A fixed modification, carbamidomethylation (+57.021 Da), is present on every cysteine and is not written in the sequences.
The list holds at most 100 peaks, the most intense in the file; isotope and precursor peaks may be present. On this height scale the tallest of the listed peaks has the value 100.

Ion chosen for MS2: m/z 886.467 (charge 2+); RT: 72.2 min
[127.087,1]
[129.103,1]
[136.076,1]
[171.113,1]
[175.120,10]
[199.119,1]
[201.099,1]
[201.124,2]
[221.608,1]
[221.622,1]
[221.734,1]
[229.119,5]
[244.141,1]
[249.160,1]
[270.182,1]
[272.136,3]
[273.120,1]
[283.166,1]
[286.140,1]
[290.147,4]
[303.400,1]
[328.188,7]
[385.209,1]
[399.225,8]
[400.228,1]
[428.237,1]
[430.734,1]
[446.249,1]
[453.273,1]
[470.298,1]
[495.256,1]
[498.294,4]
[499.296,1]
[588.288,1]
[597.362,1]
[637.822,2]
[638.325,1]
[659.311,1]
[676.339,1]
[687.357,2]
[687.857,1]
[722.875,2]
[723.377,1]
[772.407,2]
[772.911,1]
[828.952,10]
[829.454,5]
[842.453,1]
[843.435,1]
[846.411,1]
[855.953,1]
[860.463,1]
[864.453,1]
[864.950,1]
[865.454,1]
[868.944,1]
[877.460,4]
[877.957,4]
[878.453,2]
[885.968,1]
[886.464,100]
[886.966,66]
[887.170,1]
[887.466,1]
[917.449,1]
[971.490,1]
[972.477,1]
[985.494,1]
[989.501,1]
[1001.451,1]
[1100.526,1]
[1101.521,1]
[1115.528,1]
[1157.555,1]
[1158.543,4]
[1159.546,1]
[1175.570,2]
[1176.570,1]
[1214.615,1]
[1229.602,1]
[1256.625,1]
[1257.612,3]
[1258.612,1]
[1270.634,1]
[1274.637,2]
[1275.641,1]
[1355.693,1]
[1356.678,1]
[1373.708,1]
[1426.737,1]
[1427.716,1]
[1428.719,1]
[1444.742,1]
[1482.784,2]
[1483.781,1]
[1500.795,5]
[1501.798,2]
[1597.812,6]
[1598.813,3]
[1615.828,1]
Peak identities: 175.120 (y1 +R) | 290.147 (y2 +D) | 446.249 (y3 +R) | 676.339 (y5 +TE) | 860.463 (y7 +AL) | 989.501 (y8 +E) | 495.256 (y8^2+) | 1175.570 (y10 +GE) | 588.288 (y10^2+) | 1274.637 (y11 +V) | 637.822 (y11^2+) | 1373.708 (y12 +V) | 687.357 (y12^2+) | 1444.742 (y13 +A) | 722.875 (y13^2+) | 772.407 (y14^2+ +V) | 828.952 (y15^2+ +L) | 229.119 (b2 +DL) | 328.188 (b3 +V) | 399.225 (b4 +A) | 498.294 (b5 +V) | 597.362 (b6 +V) | 1482.784 (b14) | 1597.812 (b15 +D) | 272.136 (y2-18) | 273.120 (y2-17) | 428.237 (y3-18) | 659.311 (y5-17) | 842.453 (y7-18) | 843.435 (y7-17) | 971.490 (y8-18) | 972.477 (y8-17) | 1100.526 (y9-18) | 1157.555 (y10-18) | 1158.543 (y10-17) | 1256.625 (y11-18) | 1257.612 (y11-17) | 1355.693 (y12-18) | 1356.678 (y12-17) | 1426.737 (y13-18) | 1427.716 (y13-17) | 201.124 (a2) | 470.298 (a5) | 877.460 (precursor-18^2+) | 877.957 (precursor-17^2+) | 886.464 (precursor^2+) | 171.113 (internal VA) | 270.182 (internal VAV) | 286.140 (internal VGE) | 385.209 (internal VVGE) | 400.228 (b4 isotope) | 499.296 (b5 isotope) | 638.325 (y11^2+ isotope) | 687.857 (y12^2+ isotope) | 723.377 (y13^2+ isotope) | 772.911 (y14^2+ isotope) | 829.454 (y15^2+ isotope) | 878.453 (precursor-17^2+ isotope) | 886.966 (precursor^2+ isotope) | 887.466 (precursor^2+ 2nd isotope) | 1101.521 (y9-18 isotope) | 1159.546 (y10-17 isotope) | 1176.570 (y10 isotope) | 1258.612 (y11-17 isotope) | 1275.641 (y11 isotope) | 1428.719 (y13-17 isotope) | 1483.781 (b14 isotope) | 1598.813 (b15 isotope)
Candidate peptides:
1. DLVAVVGEEALTERDR [99%]
Modified residues: none | From protein: A-type ATP synthase subunit B (atpB, Q6LYE6) | Position in protein: 389-404 | Neutral mass: 1770.919 Da | Residues the ladder does not order: G7-E8, A10-L11, T12-E13

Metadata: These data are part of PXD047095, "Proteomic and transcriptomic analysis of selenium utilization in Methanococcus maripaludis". The sample under study is from Methanococcus maripaludis. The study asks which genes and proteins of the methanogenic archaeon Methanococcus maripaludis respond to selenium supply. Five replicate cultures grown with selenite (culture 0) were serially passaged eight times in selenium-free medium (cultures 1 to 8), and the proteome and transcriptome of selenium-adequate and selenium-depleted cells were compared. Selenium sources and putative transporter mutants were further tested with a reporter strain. Cell pellets lysed in urea/thiourea, reduced with DTT, alkylated with iodoacetamide, trypsin digested, ZipTip C18 desalted; nanoLC on Acclaim PepMap C18 with label-free DDA on a Q Exactive HF via NanoMate. Recorded for this sample: strain: JJ (DSM 2067); genome: CP026606; material: cells; medium: McSe medium. Proteins were digested with trypsin. Fragmented by HCD.